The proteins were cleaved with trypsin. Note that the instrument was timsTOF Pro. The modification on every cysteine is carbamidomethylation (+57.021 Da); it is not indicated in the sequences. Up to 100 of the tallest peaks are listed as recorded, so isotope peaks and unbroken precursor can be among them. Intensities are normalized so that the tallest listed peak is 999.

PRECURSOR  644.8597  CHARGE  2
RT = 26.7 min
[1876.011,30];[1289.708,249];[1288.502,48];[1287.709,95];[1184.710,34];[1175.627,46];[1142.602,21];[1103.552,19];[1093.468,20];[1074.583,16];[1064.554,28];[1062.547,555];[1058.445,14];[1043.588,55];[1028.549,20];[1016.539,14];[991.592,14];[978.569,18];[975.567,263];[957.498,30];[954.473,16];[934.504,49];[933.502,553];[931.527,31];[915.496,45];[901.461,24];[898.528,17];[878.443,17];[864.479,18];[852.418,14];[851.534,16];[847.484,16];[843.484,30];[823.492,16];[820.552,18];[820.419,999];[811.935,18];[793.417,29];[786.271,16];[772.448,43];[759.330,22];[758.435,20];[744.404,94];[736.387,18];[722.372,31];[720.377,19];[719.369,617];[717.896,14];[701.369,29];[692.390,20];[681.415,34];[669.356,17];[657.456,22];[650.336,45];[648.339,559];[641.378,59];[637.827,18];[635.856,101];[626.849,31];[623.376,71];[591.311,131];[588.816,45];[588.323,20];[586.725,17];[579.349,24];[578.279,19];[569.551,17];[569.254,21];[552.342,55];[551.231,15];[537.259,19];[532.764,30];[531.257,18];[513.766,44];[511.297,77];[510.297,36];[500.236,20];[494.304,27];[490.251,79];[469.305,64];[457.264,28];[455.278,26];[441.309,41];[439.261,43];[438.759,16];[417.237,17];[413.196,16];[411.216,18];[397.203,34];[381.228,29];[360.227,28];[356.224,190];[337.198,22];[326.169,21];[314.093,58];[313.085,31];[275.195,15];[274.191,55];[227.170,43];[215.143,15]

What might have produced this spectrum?
LLELTAGTTDVR [confident, 99%]

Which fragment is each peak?
y2: 274.191
y5: 591.311
y6: 648.339
y7: 719.369
y8: 820.419
y9: 933.502
y10: 1062.547
y11: 1175.627
y11 2+: 588.323
b3: 356.224
b4: 469.305
b6: 641.378
y7-H2O: 701.369
y9-H2O: 915.496
b5-H2O: 552.342
b6-H2O: 623.376
a4: 441.309
p-H2O 2+: 635.856
internal LELT: 457.264
y2 isotope: 275.195
y7 isotope: 720.377
y9 isotope: 934.504

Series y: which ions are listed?
y2, y5, y6, y7, y8, y9, y10 and y11.